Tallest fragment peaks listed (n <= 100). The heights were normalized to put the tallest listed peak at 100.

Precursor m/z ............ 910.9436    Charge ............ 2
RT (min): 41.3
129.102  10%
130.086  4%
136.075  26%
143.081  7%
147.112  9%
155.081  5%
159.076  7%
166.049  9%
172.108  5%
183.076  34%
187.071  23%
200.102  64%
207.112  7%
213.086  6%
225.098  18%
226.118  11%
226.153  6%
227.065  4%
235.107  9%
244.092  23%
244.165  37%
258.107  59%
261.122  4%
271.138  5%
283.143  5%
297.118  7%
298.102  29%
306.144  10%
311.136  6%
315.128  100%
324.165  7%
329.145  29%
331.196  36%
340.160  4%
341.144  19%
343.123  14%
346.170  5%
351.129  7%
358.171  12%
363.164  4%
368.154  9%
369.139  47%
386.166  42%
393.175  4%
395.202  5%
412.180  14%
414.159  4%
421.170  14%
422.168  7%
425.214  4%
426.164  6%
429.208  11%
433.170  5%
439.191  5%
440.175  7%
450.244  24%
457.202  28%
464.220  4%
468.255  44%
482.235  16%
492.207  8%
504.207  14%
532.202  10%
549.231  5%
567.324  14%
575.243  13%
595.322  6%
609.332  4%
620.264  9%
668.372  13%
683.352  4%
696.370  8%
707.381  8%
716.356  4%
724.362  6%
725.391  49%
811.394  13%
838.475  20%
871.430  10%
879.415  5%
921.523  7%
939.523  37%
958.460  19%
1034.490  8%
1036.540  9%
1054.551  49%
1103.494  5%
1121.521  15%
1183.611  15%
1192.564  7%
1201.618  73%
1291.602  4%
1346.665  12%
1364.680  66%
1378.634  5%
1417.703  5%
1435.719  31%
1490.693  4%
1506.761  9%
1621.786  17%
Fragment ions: 147.11 y1 | 244.17 y2 | 331.20 y3 | 468.26 y4 | 567.32 y5 | 668.37 y6 | 725.39 y7 | 838.48 y8 | 939.52 y9 | 1054.55 y10 | 1201.62 y11 | 1364.68 y12 | 1435.72 y13 | 1506.76 y14 | 1621.79 y15 | 811.39 y15^2 | 200.10 b2 | 315.13 b3 | 386.17 b4 | 457.20 b5 | 620.26 b6 | 1490.69 b14 | 129.10 y1-H2O | 130.09 y1-NH3 | 226.15 y2-H2O | 450.24 y4-H2O | 707.38 y7-H2O | 1036.54 y10-H2O | 1183.61 y11-H2O | 1346.67 y12-H2O | 1417.70 y13-H2O | 183.08 b2-NH3 | 297.12 b3-H2O | 298.10 b3-NH3 | 368.15 b4-H2O | 369.14 b4-NH3 | 439.19 b5-H2O | 440.18 b5-NH3 | 172.11 a2 | 358.17 a4 | 429.21 a5 | 143.08 int(AA) | 159.08 int(GT) | 187.07 int(DA) | 207.11 int(AY-CO) | 225.10 int(HS) | 235.11 int(AY) | 244.09 int(QD) | 258.11 int(DAA) | 283.14 int(YF-CO) | 306.14 int(AAY) | 311.14 int(YF) | 324.17 int(VHS) | 395.20 int(GTVH) | 421.17 int(DAAY) | 425.21 int(TVHS) | 426.16 int(YFD) | 136.08 Imm-Y
Sequences that fit: {"AQDAAYFDTLGTVHSPK": "99%"}
Calculated monoisotopic mass: 1819.8741 Da | Precursor mass error: -0.8 ppm | Matched intensity: 78% | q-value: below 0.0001 | Neutral mass: 1819.873 Da | Residues the ladder does not order: A1-Q2

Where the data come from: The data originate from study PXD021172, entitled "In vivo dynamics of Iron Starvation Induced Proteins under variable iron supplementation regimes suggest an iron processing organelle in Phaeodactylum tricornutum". Species sampled: Phaeodactylum tricornutum. Conditions of this sample: material: cells. Proteolysis: trypsin. Tandem mass spectra were obtained on Q Exactive Plus.